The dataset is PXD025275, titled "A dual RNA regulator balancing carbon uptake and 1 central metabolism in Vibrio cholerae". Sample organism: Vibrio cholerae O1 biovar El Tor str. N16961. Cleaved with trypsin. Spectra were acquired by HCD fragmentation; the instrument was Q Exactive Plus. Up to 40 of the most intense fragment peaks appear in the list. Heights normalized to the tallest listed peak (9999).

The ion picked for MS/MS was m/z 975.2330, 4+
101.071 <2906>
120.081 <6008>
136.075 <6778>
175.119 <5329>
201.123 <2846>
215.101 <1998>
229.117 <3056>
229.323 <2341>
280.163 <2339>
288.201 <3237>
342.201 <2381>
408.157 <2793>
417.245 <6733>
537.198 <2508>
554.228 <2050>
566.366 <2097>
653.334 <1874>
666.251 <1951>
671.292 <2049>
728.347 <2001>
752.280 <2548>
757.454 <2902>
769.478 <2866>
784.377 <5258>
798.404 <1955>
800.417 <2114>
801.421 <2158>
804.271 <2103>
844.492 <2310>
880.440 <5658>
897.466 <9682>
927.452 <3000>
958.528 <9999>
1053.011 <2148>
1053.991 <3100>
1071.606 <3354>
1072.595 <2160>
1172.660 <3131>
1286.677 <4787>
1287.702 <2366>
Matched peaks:
y1	175.119
y2	288.201
y3	417.245
y6	757.454
y7	844.492
y8	958.528
y9	1071.606
y10	1172.660
b3	342.201
b7	784.377
b8	897.466
b8-NH3	880.440
int. LD-CO	201.123
int. DV	215.101
int. LD	229.117
int. PYM(+15.99)	408.157
int. PYM(+15.99)E	537.198
Imm-Q	101.071
Imm-Y	136.075
Candidate sequences:
#1 ILDVNDNIPYM(+15.99)EQSSYTIEIQENTLNSNLLEIR: highly likely
Mods: oxidation on M11; Chemical formula: C168H269N43O61S; Mass error: +1.0 ppm; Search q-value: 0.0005; Source protein: Desmoglein-1 (DSG1, Q02413); Observed mass: 3896.903 Da; Residues whose order the peaks leave open: I1-D3, V4-N7, P9-N23, N28-L30